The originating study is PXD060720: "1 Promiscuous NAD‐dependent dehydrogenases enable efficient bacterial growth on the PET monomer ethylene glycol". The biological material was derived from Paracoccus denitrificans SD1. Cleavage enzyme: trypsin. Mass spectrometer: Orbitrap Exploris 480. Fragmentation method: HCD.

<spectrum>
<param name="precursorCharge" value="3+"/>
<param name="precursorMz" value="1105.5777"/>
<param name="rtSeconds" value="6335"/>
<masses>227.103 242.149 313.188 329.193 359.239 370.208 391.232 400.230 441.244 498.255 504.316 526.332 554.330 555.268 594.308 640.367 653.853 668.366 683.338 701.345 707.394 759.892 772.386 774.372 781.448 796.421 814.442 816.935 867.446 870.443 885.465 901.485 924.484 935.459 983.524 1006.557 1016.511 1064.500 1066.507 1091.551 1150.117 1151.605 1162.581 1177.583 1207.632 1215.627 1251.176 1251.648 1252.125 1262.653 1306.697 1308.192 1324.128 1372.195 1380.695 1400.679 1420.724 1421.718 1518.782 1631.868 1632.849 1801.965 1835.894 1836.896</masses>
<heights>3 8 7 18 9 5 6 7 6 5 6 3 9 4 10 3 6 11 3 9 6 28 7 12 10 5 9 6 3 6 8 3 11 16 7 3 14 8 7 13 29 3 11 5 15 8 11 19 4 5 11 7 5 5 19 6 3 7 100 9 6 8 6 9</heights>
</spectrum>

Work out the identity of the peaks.
329.193 -> y3 | 400.230 -> y4 | 594.308 -> y6 | 707.394 -> y7 | 1006.557 -> y9 | 1207.632 -> y12 | 1306.697 -> y13 | 653.853 -> y13^2 | 1421.718 -> y14 | 1518.782 -> y15 | 759.892 -> y15^2 | 1631.868 -> y16 | 1801.965 -> y18 | 901.485 -> y18^2 | 1150.117 -> y23^2 | 1215.627 -> y24^2 | 701.345 -> b7 | 814.442 -> b8 | 885.465 -> b9 | 1016.511 -> b10 | 1400.679 -> b14 | 555.268 -> b6-H2O | 683.338 -> b7-H2O | 796.421 -> b8-H2O | 867.446 -> b9-H2O | 227.103 -> internal PE | 242.149 -> internal QI | 313.188 -> internal QIA | 498.255 -> internal PETGI

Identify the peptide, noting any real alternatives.
IVGDSTQIAMPETGIGLIPDVGGSWLLGHAPGR, probability 99%

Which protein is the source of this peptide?
3-hydroxyisobutyryl-CoA hydrolase (Pden_4481, A1BAK1), residues 125 to 157.